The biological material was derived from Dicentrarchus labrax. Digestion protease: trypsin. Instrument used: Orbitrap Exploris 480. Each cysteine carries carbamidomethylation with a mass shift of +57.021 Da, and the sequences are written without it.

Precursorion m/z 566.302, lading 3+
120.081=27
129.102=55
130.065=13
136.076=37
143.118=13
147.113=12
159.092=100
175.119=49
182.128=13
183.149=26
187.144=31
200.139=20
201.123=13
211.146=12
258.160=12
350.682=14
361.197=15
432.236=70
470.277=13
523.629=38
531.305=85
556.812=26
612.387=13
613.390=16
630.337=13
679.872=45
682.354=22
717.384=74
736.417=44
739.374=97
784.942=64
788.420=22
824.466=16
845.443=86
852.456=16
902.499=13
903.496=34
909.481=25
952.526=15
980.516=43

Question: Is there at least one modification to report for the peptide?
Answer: Yes, list deamidation on N6.

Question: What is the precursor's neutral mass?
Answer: The m/z less the proton mass (1.00728), all multiplied by 3, is 1695.884 Da.

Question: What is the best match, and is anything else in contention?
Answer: {"VVRDPN[+0.9840]GIGAWVAWR": 0.95}

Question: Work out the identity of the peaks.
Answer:
- 159.092: imm W
- 739.374: b7
- 845.443: y7
- 531.305: y4
- 717.384: y5
- 432.236: y3
- 175.119: y1
- 980.516: b10
- 909.481: b9
- 682.354: b6
- 788.420: y6
- 852.456: b8
- 824.466: a8
- 361.197: y2
- 952.526: a10
- 350.682: y5-NH3++
- 470.277: b4

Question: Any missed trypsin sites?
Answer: 1 missed: after R3.